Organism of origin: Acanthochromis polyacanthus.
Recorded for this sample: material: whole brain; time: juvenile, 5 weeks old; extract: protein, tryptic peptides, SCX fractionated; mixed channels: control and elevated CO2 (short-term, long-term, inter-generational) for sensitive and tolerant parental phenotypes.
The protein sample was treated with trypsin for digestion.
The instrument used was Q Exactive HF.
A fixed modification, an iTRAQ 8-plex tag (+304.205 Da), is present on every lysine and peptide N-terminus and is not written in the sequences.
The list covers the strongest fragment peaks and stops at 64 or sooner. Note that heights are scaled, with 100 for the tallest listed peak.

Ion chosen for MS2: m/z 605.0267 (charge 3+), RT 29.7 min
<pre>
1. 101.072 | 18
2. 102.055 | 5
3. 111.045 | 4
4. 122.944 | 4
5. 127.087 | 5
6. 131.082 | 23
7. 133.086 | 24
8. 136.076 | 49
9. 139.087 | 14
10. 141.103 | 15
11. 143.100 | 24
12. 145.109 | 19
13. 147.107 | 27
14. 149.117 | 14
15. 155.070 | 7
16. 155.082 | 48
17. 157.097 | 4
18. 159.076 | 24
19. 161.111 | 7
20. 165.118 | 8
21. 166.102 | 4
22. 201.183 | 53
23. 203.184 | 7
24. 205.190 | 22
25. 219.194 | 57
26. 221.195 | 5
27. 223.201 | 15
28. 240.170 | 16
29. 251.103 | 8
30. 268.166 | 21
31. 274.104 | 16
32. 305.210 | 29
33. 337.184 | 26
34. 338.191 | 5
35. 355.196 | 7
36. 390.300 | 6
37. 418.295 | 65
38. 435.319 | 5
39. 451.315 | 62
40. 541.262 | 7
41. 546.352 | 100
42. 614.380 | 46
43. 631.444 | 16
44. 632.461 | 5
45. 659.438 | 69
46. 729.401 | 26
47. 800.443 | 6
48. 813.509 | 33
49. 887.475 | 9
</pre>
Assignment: IQLPGLSADYK (high)
Mods: only the fixed ones; Formula: C69[13C]14H137N19[15N]2O23; Calculated mass: 1812.0607 Da; Error: -1.3 ppm; Bond coverage: 9 of 10; Source protein: Uncharacterized LOC110966035 (A0A3Q1FLD7); Position in protein: 103-113; Species: Acanthochromis polyacanthus; Neutral mass: 1812.058 Da; Order taken from the database: P4-G5
Ion assignments: y1 at 451.315, y2 at 614.380, y3 at 729.401, y4 at 800.443, y5 at 887.475, b1 at 418.295, b2 at 546.352, b3 at 659.438, b5 at 813.509, a1 at 390.300, a3 at 631.444, int(PG-CO) at 127.087, int(SA-CO) at 131.082, int(PG) at 155.082, int(SA) at 159.076, int(LPG) at 268.166, int(SAD) at 274.104, int(PGLS) at 355.196, int(PGLSAD) at 541.262, immonium Q at 101.072, immonium Y at 136.076, cleaved tag at 305.210